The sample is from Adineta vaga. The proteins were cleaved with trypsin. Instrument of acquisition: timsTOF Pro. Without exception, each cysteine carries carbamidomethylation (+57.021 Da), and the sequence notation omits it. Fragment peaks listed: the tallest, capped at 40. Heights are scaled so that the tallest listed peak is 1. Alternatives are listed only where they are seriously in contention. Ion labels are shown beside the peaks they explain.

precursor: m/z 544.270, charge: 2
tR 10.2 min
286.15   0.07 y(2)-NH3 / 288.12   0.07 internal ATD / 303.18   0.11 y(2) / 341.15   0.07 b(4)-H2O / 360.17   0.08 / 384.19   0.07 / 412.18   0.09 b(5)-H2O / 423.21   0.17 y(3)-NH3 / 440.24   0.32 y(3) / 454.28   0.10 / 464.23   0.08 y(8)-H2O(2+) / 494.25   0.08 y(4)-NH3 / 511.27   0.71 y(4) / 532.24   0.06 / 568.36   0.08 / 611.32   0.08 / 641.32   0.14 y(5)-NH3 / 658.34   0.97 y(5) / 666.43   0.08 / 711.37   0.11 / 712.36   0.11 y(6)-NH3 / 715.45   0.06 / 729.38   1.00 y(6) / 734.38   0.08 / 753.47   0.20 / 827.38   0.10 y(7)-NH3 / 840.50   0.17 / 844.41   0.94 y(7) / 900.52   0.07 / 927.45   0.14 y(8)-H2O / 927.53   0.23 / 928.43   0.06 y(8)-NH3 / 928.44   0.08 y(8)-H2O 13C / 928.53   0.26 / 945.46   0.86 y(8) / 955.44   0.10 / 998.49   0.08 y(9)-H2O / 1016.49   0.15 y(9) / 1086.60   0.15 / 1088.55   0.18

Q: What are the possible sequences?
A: AATDAFAHQR
Reliability: 0.99

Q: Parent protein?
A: NADP-dependent oxidoreductase domain-containing protein (OKA104_LOCUS33577, A0A814P1V1, Adineta steineri), residues 224 to 233.